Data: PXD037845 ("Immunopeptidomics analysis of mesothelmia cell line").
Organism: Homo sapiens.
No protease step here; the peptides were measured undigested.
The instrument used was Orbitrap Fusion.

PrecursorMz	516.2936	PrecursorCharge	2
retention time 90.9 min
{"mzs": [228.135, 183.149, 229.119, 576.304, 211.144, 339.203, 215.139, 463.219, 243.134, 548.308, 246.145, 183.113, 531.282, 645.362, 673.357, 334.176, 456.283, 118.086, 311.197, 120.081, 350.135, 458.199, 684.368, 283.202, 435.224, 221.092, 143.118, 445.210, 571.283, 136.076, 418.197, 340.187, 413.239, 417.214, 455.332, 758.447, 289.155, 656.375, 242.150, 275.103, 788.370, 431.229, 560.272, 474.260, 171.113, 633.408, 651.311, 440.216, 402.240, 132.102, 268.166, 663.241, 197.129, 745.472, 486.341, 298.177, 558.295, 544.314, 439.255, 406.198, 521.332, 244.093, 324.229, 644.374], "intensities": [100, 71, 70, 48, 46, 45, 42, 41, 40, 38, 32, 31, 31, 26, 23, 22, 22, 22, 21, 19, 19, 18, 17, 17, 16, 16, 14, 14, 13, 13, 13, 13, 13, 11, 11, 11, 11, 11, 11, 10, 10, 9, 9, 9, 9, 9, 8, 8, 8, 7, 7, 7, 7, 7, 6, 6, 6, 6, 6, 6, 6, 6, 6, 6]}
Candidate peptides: {"LEYGLPIQV": "99%"}
Modified residues: none | Molecular formula: C49H78N10O14 | Calculated monoisotopic mass: 1030.5699 Da | Mass error: +2.7 ppm | Matched intensity: 54% | Taxon: Homo sapiens
Matched peaks: 228.135 y2-H2O; 229.119 y2-NH3; 576.304 b5; 339.203 int PIQ; 215.139 a2; 463.219 b4; 243.134 b2; 548.308 a5; 246.145 y2; 645.362 a6; 673.357 b6; 334.176 int YGL; 456.283 y4; 118.086 y1; 350.135 int EYG; 435.224 a4; 445.210 b4-H2O; 136.076 Imm-Y; 431.229 int YGLP; 268.166 int GLP; 558.295 b5-H2O; 439.255 y4-NH3; 406.198 b3; 324.229 int LPI